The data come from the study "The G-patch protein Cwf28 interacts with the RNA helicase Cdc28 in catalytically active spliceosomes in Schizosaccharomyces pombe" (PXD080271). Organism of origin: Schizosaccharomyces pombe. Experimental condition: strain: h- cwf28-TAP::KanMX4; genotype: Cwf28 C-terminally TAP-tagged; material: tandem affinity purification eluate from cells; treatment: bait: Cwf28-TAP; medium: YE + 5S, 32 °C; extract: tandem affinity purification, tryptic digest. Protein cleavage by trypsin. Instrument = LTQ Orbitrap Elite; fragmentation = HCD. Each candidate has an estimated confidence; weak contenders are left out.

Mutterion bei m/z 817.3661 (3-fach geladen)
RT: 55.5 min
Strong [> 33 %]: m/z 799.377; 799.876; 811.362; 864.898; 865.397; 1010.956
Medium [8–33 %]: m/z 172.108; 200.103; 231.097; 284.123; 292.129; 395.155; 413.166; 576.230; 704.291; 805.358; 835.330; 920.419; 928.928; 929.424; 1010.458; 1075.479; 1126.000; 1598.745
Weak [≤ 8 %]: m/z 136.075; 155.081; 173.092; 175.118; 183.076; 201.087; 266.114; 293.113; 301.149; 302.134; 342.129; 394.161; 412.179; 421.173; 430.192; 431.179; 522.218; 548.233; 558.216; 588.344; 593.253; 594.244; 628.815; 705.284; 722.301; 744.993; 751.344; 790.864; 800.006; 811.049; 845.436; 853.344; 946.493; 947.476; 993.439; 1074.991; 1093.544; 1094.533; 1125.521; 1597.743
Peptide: QATEYQ[Deamidated]MPEDYFTEQGKLDR
Certainty: 90%
Other possibilities: Q[Deamidated]ATEYQMPEDYFTEQGKLDR (5%)
The fragments leave the site open.
Chemical formula: C106H156N26O39S
Monoisotopic mass: 2449.0744 Da
Error: +0.9 ppm
Intensity explained: 81%
Backbone bonds with an ion: 12 of 19
Organism: Schizosaccharomyces pombe
Measured neutral mass: 2449.076 Da
Order taken from the database: Q1-A2, P8-D10, E14-Q15, G16-D19
Matched peaks, taking the likeliest candidate:
175.118	y(1)
588.344	y(5)
845.436	y(7)
946.493	y(8)
1093.544	y(9)
628.815	y(10)(2+)
1597.743	y(13)
799.377	y(13)(2+)
864.898	y(14)(2+)
929.424	y(15)(2+)
1010.956	y(16)(2+)
1075.479	y(17)(2+)
1126.000	y(18)(2+)
200.103	b(2)
301.149	b(3)
430.192	b(4)
593.253	b(5)
722.301	b(6)
853.344	b(7)
790.864	y(13)-17(2+)
920.419	y(15)-18(2+)
183.076	b(2)-17
284.123	b(3)-17
412.179	b(4)-18
413.166	b(4)-17
576.230	b(5)-17
704.291	b(6)-18
705.284	b(6)-17
835.330	b(7)-18
172.108	a(2)
811.362	precursor-18(3+)
155.081	int(AT-18)
173.092	int(AT)
231.097	int(TE)
293.113	int(EY)
302.134	int(ATE)
342.129	int(PED)
394.161	int(TEY)
136.075	immonium Y
799.876	y(13)(2+) iso1
865.397	y(14)(2+) iso1